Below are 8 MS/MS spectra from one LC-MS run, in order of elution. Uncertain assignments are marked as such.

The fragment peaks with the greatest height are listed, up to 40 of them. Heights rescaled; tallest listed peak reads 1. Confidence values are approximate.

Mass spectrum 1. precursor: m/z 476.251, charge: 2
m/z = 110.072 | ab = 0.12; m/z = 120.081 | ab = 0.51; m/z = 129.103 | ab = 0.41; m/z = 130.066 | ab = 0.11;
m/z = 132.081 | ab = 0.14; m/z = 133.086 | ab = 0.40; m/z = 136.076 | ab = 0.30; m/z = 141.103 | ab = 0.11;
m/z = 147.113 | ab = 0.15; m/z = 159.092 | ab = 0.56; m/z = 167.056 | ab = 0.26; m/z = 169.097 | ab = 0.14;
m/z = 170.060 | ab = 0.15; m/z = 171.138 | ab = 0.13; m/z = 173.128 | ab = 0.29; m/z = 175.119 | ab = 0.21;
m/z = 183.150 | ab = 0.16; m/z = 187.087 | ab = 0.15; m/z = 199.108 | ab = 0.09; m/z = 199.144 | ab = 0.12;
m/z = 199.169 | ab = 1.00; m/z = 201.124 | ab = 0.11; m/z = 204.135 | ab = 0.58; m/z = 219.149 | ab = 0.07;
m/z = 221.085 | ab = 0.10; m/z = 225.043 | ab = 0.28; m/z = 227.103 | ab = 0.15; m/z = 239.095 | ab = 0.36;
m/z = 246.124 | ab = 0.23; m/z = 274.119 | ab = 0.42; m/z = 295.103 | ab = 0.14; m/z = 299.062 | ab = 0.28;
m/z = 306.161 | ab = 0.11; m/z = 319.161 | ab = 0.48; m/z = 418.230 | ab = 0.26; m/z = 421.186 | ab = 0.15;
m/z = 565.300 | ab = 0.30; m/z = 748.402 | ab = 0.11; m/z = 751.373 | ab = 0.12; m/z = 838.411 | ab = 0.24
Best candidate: ISWFVDGK (99%)
Mods: none
Calculated monoisotopic mass: 950.4862 Da
Explained intensity: 42%
Cleavages seen: 7 of 7
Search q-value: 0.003
Order not shown by the fragments: none
Ions assigned: y1 +K = 147.113; y2 +G = 204.135; y3 +D = 319.161; y4 +V = 418.230; y5 +F = 565.300; y6 +W = 751.373; y7 +S = 838.411; b2 +IS = 201.124; y1-18 = 129.103; a2 = 173.128; internal SWF = 421.186; imm F = 120.081; imm W = 159.092

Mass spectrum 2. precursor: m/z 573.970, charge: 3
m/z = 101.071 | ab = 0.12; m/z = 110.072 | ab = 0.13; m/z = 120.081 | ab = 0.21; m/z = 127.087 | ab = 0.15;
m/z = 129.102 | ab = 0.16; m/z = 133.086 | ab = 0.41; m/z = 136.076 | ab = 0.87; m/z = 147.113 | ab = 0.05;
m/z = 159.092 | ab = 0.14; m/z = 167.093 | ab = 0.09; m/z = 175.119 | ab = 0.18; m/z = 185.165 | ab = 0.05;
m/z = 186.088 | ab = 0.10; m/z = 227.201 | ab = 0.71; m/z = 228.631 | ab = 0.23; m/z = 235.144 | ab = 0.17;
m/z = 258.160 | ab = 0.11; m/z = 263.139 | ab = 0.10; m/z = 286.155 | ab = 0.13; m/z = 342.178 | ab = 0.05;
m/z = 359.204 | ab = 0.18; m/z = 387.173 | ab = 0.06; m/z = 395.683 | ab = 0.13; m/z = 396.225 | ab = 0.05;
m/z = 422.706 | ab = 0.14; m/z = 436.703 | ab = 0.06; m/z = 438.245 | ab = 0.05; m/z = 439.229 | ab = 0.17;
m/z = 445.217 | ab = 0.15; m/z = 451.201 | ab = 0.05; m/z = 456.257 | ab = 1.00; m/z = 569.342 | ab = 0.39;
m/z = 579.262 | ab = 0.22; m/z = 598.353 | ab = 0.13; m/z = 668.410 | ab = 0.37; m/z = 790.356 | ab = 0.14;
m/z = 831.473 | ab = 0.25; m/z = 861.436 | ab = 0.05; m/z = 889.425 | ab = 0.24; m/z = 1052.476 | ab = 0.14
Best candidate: GQAH(+57.02)QPNVYVLPPSR (70%)
Ions assigned: y1 +R = 175.119; y3 +PS = 359.204; y4 +P = 456.257; y4^2+ = 228.631; y5 +L = 569.342; y6 +V = 668.410; y7 +Y = 831.473; b2 +GQ = 186.088; b4 +AH(+57.02) = 451.201; b5 +Q = 579.262; b7 +PN = 790.356; b7^2+ = 395.683; b8 +V = 889.425; b8^2+ = 445.217; y3-17 = 342.178; y4-18 = 438.245; y4-17 = 439.229; b7-17^2+ = 387.173; b8-17^2+ = 436.703; a8 = 861.436; internal VY-28 = 235.144; internal VY = 263.139; imm Q = 101.071; imm H = 110.072; imm Y = 136.076

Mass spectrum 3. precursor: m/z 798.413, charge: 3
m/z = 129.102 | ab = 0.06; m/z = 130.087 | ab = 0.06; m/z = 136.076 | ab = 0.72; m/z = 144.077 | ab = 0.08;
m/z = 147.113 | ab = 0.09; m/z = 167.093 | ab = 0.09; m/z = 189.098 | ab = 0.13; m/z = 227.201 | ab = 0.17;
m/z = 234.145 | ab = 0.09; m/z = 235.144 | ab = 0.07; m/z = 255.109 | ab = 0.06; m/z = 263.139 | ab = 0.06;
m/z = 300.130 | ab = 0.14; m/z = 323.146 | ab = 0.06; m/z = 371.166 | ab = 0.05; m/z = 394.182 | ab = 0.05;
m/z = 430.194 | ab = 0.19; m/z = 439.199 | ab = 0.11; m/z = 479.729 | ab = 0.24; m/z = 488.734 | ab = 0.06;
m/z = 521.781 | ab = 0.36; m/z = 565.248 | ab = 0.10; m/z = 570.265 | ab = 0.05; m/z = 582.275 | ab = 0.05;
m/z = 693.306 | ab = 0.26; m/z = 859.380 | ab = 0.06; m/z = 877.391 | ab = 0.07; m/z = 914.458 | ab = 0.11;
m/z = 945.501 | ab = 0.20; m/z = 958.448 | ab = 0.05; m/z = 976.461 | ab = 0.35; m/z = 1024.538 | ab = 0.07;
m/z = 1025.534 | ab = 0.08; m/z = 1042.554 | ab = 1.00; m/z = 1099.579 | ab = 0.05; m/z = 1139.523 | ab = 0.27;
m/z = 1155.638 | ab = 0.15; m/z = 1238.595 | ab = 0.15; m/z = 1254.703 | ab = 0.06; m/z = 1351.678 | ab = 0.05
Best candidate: GKPFQRSGSPDSLRIFE(+57.02)SEAK (15%) / GKPFQRSGSPDSLRIFESE(+57.02)AK (15%) / GKPFQRSGSPD(+57.02)SLRIFESEAK (10%)
Ions assigned (top candidate): y1 +K = 147.113; b9 = 945.501; b10 +P = 1042.554; b10^2+ = 521.781; y1-18 = 129.102; y1-17 = 130.087; b10-18 = 1024.538; b10-17 = 1025.534

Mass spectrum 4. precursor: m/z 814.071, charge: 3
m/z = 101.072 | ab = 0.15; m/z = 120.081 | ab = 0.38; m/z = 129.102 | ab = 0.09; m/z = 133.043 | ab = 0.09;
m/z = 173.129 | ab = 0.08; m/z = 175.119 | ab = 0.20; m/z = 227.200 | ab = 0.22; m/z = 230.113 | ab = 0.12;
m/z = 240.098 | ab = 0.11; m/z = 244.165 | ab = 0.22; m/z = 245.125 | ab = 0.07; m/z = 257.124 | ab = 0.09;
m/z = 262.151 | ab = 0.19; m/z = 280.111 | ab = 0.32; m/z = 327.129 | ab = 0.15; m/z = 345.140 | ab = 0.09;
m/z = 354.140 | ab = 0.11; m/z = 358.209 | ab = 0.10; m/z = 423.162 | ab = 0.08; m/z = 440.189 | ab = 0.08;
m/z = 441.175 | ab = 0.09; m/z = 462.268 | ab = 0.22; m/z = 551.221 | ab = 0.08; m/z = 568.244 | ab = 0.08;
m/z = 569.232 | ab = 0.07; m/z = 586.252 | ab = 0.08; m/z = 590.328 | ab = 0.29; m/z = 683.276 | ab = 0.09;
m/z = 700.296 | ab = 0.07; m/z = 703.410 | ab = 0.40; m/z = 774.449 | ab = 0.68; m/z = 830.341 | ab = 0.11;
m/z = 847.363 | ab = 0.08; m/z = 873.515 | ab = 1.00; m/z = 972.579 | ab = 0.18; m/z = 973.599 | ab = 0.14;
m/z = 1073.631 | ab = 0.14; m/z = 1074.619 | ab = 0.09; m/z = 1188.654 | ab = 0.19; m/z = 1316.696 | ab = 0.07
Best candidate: QQNSQGGFSSTQDTVVALQSLSR selected as M+2 (98%)
Mods: none
Calculated monoisotopic mass: 2437.1833 Da
Explained intensity: 80%
Cleavages seen: 15 of 22
Order not shown by the fragments: N3-Q5, S9-T11, S20-L21
Ions assigned: y1 +R = 175.119; y2 +S = 262.151; y4 +SL = 462.268; y5 +Q = 590.328; y6 +L = 703.410; y7 +A = 774.449; y8 +V = 873.515; y9 +V = 972.579; y10 +T = 1073.631; y11 +D = 1188.654; y12 +Q = 1316.696; b2 +QQ = 257.124; b5 +NSQ = 586.252; b7 +GG = 700.296; b8 +F = 847.363; y2-17 = 245.125; y3-17 = 358.209; b2-17 = 240.098; b3-17 = 354.140; b4-18 = 440.189; b4-17 = 441.175; b5-18 = 568.244; b5-17 = 569.232; b7-17 = 683.276; b8-17 = 830.341; a1 = 101.072; internal TQ = 230.113; internal TQD-18 = 327.129; internal TQD = 345.140; imm F = 120.081

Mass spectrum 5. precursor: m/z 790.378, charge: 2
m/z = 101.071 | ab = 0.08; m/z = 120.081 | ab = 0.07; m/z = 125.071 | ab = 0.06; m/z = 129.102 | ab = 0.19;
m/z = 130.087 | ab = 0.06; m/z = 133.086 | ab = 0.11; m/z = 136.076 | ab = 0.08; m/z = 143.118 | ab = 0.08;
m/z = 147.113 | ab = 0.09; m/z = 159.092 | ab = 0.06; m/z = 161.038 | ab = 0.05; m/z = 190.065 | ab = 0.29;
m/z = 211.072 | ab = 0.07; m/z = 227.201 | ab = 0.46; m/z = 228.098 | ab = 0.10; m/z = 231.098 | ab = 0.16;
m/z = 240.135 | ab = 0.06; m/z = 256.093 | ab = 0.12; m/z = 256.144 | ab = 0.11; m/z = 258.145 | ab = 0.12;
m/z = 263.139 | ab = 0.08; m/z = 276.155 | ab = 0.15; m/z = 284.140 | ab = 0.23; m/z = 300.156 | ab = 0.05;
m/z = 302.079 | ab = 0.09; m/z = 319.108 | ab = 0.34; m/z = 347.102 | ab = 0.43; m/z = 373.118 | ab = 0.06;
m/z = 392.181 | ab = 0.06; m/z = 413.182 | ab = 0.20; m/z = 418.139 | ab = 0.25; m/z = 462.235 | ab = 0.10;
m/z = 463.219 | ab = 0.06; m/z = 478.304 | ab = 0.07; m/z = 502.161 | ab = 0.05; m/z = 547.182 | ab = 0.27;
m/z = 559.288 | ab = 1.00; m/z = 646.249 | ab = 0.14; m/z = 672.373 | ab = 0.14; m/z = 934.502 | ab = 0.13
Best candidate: (+57.02)-C(+57.02)EAEVYVIPWEK (70%) / C(+57.02)E(+57.02)AEVYVIPWEK (20%)
Ions assigned (top candidate): y1 +K = 147.113; y2 +E = 276.155; y3 +W = 462.235; y4 +P = 559.288; y5 +I = 672.373; y7 +YV = 934.502; b2 +(+57.02)-C(+57.02)E = 347.102; b3 +A = 418.139; b4 +E = 547.182; b5 +V = 646.249; y1-18 = 129.102; y1-17 = 130.087; y2-18 = 258.145; a1 = 190.065; a2 = 319.108; internal PW-28 = 256.144; internal VY = 263.139; internal PW = 284.140; internal AEV = 300.156; internal EVY = 392.181; internal PWE = 413.182; internal AEVY = 463.219; imm Y = 136.076; imm W = 159.092

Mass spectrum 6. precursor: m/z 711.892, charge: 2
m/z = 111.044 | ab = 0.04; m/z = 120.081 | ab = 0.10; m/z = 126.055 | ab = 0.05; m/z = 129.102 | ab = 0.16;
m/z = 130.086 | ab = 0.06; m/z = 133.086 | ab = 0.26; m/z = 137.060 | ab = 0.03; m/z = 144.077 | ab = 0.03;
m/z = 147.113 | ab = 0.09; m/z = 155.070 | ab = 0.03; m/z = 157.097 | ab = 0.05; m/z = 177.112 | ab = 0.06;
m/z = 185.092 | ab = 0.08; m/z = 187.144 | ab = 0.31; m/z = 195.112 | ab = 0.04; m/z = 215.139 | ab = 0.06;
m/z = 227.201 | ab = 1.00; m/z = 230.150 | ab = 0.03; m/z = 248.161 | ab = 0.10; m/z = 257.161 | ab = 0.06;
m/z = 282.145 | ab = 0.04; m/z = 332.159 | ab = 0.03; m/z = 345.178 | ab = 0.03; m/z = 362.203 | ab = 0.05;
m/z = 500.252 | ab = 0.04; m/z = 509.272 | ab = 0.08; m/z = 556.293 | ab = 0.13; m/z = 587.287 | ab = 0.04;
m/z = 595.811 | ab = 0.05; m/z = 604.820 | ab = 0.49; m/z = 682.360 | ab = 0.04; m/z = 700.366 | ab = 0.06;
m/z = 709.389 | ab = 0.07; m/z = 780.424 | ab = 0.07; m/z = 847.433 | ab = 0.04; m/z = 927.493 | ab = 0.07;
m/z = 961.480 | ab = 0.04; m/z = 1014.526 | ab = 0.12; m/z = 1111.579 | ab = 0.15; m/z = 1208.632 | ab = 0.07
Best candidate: TIPPSFASIFNTK (90%)
Mods: none
Calculated monoisotopic mass: 1421.7555 Da
Explained intensity: 60%
Cleavages seen: 10 of 12
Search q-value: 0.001
Order not shown by the fragments: T1-I2, S8-I9
Ions assigned: y1 +K = 147.113; y2 +T = 248.161; y3 +N = 362.203; y4 +F = 509.272; y6 +SI = 709.389; y7 +A = 780.424; y8 +F = 927.493; y9 +S = 1014.526; y10 +P = 1111.579; y10^2+ = 556.293; y11 +P = 1208.632; y11^2+ = 604.820; b2 +TI = 215.139; y1-18 = 129.102; y1-17 = 130.086; y2-18 = 230.150; y3-17 = 345.178; y11-18^2+ = 595.811; a2 = 187.144; internal PS-28 = 157.097; internal PS = 185.092; internal PP = 195.112; internal PPS = 282.145; internal PSF = 332.159; internal PPSFA = 500.252; internal PPSFAS = 587.287; imm F = 120.081

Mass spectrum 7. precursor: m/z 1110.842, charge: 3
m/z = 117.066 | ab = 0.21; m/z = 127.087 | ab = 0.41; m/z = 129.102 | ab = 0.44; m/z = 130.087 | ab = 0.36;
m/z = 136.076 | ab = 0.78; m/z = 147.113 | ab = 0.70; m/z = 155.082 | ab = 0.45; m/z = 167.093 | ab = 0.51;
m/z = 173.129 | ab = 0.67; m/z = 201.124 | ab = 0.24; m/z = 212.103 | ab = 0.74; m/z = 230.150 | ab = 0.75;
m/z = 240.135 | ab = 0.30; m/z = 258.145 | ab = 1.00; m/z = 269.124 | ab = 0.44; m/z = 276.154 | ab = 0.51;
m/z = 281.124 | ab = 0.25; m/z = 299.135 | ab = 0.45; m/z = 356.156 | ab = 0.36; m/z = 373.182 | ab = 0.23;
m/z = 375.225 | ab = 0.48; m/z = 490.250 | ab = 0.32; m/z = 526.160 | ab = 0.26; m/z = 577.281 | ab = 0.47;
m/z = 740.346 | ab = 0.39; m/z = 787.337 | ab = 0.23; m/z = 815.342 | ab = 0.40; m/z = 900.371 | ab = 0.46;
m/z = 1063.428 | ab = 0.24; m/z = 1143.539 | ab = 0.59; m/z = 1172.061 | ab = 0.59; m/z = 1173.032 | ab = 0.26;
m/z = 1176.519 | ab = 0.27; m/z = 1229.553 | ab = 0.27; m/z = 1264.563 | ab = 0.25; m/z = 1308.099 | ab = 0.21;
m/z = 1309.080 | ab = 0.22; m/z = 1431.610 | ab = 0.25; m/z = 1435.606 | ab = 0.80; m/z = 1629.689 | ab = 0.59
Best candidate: SLGPNSC(+57.02)SANGPGLYLIH(+57.02)GSDLYC(+57.02)YSDVEK (75%)
Ions assigned: y1 +K = 147.113; y2 +E = 276.154; y3 +V = 375.225; y4 +D = 490.250; y5 +S = 577.281; y6 +Y = 740.346; y7 +C(+57.02) = 900.371; y8 +Y = 1063.428; y9 +L = 1176.519; y12 +GSD = 1435.606; y13 +H(+57.02) = 1629.689; y13^2+ = 815.342; y19^2+ = 1143.539; y20^2+ +G = 1172.061; y23^2+ +SAN = 1308.099; y25^2+ +SC(+57.02) = 1431.610; b2 +SL = 201.124; b3 +G = 258.145; y1-18 = 129.102; y1-17 = 130.087; b3-18 = 240.135; a2 = 173.129; a3 = 230.150; internal GP-28 = 127.087; internal GP = 155.082; internal PN = 212.103; internal GPN = 269.124; internal PNS-18 = 281.124; internal PNS = 299.135; internal GPNS = 356.156; internal C(+57.02)YSD = 526.160; imm Y = 136.076

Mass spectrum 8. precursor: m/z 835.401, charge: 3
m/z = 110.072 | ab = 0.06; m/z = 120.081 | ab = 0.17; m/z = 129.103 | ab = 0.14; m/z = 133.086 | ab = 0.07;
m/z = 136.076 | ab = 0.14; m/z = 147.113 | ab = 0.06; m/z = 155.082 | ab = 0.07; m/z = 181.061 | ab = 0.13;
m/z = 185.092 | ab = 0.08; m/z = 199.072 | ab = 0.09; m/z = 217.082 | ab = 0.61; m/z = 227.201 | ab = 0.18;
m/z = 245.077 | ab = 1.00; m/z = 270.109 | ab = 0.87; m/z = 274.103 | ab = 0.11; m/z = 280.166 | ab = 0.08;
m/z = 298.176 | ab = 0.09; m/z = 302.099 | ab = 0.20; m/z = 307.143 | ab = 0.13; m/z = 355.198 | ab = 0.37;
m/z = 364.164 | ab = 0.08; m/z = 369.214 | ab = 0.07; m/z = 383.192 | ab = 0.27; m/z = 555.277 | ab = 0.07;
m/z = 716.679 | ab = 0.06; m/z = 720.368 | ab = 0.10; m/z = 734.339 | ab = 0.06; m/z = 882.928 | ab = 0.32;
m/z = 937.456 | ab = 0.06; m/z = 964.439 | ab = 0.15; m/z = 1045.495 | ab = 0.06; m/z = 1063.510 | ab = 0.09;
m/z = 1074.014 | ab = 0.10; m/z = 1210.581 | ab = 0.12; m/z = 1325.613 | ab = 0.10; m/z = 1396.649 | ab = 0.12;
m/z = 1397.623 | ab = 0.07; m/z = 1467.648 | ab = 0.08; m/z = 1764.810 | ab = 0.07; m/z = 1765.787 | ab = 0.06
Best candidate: DELPGDLPSLAADFVEDKE(+57.02)VC(+57.02)K (50%) / DELPGDLPSLAADFVEDK(+57.02)EVC(+57.02)K (20%)
Ions assigned (top candidate): y1 +K = 147.113; y2 +C(+57.02) = 307.143; y5 +KE(+57.02)V = 720.368; y7 +ED = 964.439; y8 +V = 1063.510; y9 +F = 1210.581; y10 +D = 1325.613; y11 +A = 1396.649; y12^2+ +A = 734.339; y15^2+ +PSL = 882.928; y19^2+ = 1074.014; b2 +DE = 245.077; y1-18 = 129.103; y8-18 = 1045.495; a2 = 217.082; internal PG = 155.082; internal PS = 185.092; internal PGD = 270.109; internal LPS-18 = 280.166; internal LPS = 298.176; internal PSLA = 369.214; internal LPGD = 383.192; internal PSLAAD = 555.277; imm F = 120.081

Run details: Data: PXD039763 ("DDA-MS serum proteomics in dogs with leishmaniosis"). The sample was prepared from Canis lupus familiaris. Pooled serum digested with trypsin, optionally ProteoMiner-enriched or SCX-fractionated (100, 200, 400 mM NH4HCO3); iRT peptides added; nanoLC 120 min gradient, Q Exactive Plus DDA Top10. The sample: material: serum; extract: SCX elution 100 mM NH4HCO3. Cleaved with trypsin.